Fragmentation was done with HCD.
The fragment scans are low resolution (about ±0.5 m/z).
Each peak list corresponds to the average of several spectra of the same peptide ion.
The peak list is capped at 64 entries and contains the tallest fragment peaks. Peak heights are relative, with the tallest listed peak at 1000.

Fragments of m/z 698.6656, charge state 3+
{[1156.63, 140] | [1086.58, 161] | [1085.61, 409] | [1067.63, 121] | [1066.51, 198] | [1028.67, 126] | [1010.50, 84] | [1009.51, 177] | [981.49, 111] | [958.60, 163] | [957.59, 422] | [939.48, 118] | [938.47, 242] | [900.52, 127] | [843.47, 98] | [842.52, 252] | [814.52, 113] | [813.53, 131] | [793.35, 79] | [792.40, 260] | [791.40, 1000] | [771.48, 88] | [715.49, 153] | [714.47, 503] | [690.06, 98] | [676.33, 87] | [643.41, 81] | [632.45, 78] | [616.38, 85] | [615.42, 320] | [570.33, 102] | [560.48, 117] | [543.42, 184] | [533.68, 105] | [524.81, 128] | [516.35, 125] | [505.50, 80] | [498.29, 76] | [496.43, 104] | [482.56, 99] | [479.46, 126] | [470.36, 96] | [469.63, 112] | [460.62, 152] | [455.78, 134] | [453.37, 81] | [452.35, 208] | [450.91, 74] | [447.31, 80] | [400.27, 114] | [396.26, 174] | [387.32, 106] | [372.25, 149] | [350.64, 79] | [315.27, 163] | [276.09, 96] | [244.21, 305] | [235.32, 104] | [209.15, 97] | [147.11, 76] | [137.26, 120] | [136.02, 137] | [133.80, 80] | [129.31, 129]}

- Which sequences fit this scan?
  #1 GRGSGTC(cam)DFAGAGSVVYHAPK, 0.99

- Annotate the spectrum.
  y1 at 147.11, y2 at 244.21, y3 at 315.27, y4 at 452.35, y5 at 615.42, y6 at 714.47, y7 at 813.53, y8 at 900.52, y8++ at 450.91, y9 at 957.59, y9++ at 479.46, y10 at 1028.67, y11 at 1085.61, y11++ at 543.42, y12 at 1156.63, b6 at 516.35, b7 at 676.33, b8 at 791.40, b8++ at 396.26, b9 at 938.47, b10 at 1009.51, b10++ at 505.50, b11 at 1066.51, b6-H2O at 498.29, b10-H2O++ at 496.43, b11-H2O++ at 524.81, b12-H2O++ at 560.48, b14-H2O++ at 632.45, a5 or b8-H2O++ at 387.32, y4 iso1 at 453.37, y5 iso1 at 616.38, y6 iso1 at 715.49, b8 iso1 at 792.40, b9 iso1 at 939.48, y9 iso1 at 958.60, b10 iso1 at 1010.50, b11 iso1 at 1067.63, y11 iso1 at 1086.58

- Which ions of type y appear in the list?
  y1, y2, y3, y4, y5, y6, y7, y8, y9, y10, y11 and y12.